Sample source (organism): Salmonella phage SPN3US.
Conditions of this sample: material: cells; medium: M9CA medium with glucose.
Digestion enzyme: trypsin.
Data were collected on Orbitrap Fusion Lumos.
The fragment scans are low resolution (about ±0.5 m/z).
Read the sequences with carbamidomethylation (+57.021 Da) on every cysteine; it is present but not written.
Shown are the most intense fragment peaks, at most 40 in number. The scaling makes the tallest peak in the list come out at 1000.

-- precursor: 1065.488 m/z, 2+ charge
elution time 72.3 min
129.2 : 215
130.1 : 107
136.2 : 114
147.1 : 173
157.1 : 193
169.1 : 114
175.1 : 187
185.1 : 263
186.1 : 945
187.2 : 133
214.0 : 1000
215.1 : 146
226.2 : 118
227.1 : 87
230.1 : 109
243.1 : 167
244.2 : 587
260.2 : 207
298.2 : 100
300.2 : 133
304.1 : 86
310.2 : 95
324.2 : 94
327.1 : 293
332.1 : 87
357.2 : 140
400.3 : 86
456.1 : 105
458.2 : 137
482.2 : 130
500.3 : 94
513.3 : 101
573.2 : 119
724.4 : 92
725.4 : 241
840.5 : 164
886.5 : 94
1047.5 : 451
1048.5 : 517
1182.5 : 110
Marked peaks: 147.1 [y1+], 244.2 [y2+], 357.2 [y3+], 458.2 [y4+], 573.2 [y5+], 214.0 [b2+], 327.1 [b3+], 456.1 [b4+], 513.3 [b5+], 310.2 [b3-NH3+], 186.1 [a2+], 136.2 [immonium Y]
Hits:
1. NVIEGYSDAGQM(+15.99)FEDTLPK (0.99)
Modified residues: oxidation on M12 | Calculated monoisotopic mass: 2128.9623 Da | Share of listed intensity explained: 46% | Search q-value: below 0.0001 | Protein match: Uncharacterized protein (SPN3US_0008, G5DEA1) | Residues: 227-245